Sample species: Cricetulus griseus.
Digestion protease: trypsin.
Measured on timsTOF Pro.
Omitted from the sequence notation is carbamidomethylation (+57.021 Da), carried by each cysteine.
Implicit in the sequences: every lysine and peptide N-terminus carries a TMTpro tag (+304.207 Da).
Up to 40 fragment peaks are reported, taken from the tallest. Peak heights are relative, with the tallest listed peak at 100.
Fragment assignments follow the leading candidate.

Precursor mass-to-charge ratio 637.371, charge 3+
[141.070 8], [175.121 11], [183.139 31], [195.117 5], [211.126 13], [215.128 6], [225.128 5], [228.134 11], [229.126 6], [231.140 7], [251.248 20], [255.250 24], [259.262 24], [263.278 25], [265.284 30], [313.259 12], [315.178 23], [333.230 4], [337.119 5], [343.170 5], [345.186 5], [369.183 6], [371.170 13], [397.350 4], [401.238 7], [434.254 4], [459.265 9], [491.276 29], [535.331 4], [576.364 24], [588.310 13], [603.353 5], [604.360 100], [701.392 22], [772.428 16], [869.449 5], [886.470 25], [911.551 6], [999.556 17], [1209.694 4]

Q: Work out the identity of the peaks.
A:
ion	m/z
y1 +R	175.121
y4 +VQG	459.265
y5 +E	588.310
y6 +L	701.392
y7 +A	772.428
y8 +N	886.470
y9 +L	999.556
b1 +E	434.254
b2 +G	491.276
b3 +L	604.360
b6 +PPI	911.551
y3-NH3	343.170
y8-NH3	869.449
a3	576.364
int LN	228.134

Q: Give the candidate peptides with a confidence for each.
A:
1. EGLPPILNALEVQGR (99%)

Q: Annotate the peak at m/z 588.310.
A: m/z 588.310: y5, the last 5 residues (EVQGR), charge 1+.

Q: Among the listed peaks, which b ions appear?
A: b1, b2, b3 and b6.

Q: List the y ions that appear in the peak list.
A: y1, y4, y5, y6, y7, y8 and y9.